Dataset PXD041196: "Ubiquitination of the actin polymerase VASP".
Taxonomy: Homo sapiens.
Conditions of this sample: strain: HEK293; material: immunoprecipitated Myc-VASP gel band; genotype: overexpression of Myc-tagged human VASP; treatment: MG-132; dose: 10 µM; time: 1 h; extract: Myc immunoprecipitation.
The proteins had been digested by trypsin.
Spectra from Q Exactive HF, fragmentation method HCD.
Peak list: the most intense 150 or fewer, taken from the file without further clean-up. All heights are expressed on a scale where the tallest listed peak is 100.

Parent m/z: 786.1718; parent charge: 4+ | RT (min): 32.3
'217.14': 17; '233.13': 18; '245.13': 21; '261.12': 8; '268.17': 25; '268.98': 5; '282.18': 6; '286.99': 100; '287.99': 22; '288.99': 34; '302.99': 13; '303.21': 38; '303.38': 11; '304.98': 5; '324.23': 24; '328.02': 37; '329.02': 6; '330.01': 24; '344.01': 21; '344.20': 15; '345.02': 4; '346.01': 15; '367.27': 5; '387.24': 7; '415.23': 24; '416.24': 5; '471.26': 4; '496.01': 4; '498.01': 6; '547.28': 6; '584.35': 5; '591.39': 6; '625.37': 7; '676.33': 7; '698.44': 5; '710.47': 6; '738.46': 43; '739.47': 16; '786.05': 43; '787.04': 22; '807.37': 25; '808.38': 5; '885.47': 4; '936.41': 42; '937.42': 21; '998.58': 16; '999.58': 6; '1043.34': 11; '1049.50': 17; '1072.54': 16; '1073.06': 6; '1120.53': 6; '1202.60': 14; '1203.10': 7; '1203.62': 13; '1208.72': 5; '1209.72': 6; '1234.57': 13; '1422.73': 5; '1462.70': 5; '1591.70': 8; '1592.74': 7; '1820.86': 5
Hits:
1. FPVAPLIPYPLITKEDINAIEMEEDKR (prob. 99%)
Elemental formula: C144H229N33O43S
Calculated monoisotopic mass: 3140.6468 Da
Mass error: +3.6 ppm
Bond coverage: 18 of 26
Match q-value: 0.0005
From protein: RNA-binding protein 25 (RBM25, P49756)
Taxon: Homo sapiens
Precursor neutral mass: 3140.658 Da
Stretches of unproven order: F1-P2, P5-L6, P8-Y9, P10-L11, T13-K14, D16-I17, E24-D25, K26-R27
Interpreted peaks: a2 at 217.14, internal PY-CO at 233.13, b2 at 245.13, internal PY at 261.12, internal PVA at 268.17, internal APL at 282.18, y2 at 303.21, internal PLI at 324.23, b3 at 344.20, a4 at 387.24, b4 at 415.23, b4 isotope at 416.24, internal IPYP at 471.26, y4 at 547.28, internal PLIPY at 584.35, internal PVAPLI at 591.39, b6 at 625.37, y5 at 676.33, b7 at 738.46, b7 isotope at 739.47, y6 at 807.37, y6 isotope at 808.38, y7 at 936.41, y7 isotope at 937.42, b9 at 998.58, y8 at 1049.50, y18 2+ at 1072.54, y9 at 1120.53, y20 2+ at 1202.60, y20 2+ isotope at 1203.10, b11 at 1208.72, b11 isotope at 1209.72, y10 at 1234.57, y12 at 1462.70, y13 at 1591.70, y15 at 1820.86